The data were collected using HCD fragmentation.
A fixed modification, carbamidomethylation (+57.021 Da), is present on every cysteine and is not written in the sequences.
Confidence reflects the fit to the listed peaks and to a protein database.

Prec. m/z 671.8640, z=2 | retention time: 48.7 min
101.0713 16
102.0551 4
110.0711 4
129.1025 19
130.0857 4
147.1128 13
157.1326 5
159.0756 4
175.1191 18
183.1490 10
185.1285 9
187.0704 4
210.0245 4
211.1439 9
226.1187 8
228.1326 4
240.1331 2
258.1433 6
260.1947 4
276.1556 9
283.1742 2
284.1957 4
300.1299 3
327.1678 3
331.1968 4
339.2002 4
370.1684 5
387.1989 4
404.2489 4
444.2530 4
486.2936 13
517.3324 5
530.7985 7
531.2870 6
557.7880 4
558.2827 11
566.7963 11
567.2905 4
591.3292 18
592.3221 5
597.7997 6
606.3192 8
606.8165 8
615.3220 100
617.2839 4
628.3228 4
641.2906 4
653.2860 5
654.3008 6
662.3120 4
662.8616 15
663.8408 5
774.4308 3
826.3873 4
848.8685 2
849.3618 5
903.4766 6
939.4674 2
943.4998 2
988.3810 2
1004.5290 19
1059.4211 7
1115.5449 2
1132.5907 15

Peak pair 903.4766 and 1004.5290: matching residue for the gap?
Subtraction gives 101.0524, which matches the residue mass of threonine (T) (101.0477).

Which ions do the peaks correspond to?
y1 +K 147.1128; y2 +E 276.1556; y3 +K 404.2489; y4 +L 517.3324; y6 +QE 774.4308; y7 +E 903.4766; y8 +T 1004.5290; y9 +Q 1132.5907; y9++ 566.7963; y10++ +P 615.3220; b2 +LP 211.1439; b3 +Q 339.2002; b7 826.3873; b8 +L 939.4674; y1-H2O 129.1025; y1-NH3 130.0857; y2-H2O 258.1433; y9-NH3 1115.5449; y9-H2O++ 557.7880; y9-NH3++ 558.2827; y10-H2O++ 606.3192; y10-NH3++ 606.8165; a2 183.1490; parent-H2O++ 662.8616; int. PQ 226.1187; int. PQT 327.1678; immonium Q 101.0713; immonium E 102.0551

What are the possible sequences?
LPQTEQELKEK (99%)